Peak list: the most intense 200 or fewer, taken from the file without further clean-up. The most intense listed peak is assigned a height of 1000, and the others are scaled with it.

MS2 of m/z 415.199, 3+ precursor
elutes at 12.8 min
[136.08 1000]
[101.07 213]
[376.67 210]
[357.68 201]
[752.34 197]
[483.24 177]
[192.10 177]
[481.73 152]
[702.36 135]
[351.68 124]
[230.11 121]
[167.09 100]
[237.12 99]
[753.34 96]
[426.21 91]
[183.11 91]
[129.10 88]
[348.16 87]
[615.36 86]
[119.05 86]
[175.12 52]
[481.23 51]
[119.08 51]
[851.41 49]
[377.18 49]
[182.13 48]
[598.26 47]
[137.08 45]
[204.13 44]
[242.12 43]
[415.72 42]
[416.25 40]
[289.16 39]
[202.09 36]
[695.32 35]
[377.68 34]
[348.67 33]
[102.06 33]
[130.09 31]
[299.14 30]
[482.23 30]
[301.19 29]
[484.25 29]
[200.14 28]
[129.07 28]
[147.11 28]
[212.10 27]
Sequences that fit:
1) YTQVGPDH[Carbamidomethyl]NR, probability 90%
Modified residues: carbamidomethylation on H8; Formula: C52H78N18O18; Monoisotopic mass: 1242.5741 Da; Intensity explained: 65%; Bond coverage: 7 of 9; From protein: ATP-dependent RNA helicase A (DHX9, Q08211); Location: 200-209; Protein's organism: Homo sapiens; Order not shown by the fragments: Y1-Q3
Fragment assignments: 101.07 (imm(Q)); 136.08 (imm(Y)); 137.08 (imm(Y) isotope); 175.12 (y1+); 212.10 (int. TQ-H2O); 230.11 (int. TQ); 237.12 (a2+); 242.12 (y3++); 289.16 (y2+); 348.16 (y5++); 348.67 (y5++ isotope); 376.67 (y6++); 377.18 (y6++ isotope); 377.68 (y6++ 2nd isotope); 426.21 (y7++); 481.23 (y8-H2O++); 481.73 (y8-NH3++); 482.23 (y8-NH3++ isotope); 483.24 (y3+); 598.26 (y4+); 695.32 (y5+); 752.34 (y6+); 753.34 (y6+ isotope); 851.41 (y7+)

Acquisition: The sample derives from Homo sapiens. Sample conditions: strain: HEK293T; material: cell lysate; genotype: Flag-ACE2 overexpression; treatment: bait: Flag-ACE2; extract: anti-FLAG M2 immunoprecipitation, whole gel lane. Protease: trypsin. Fragmentation: HCD; instrument: Q Exactive HF.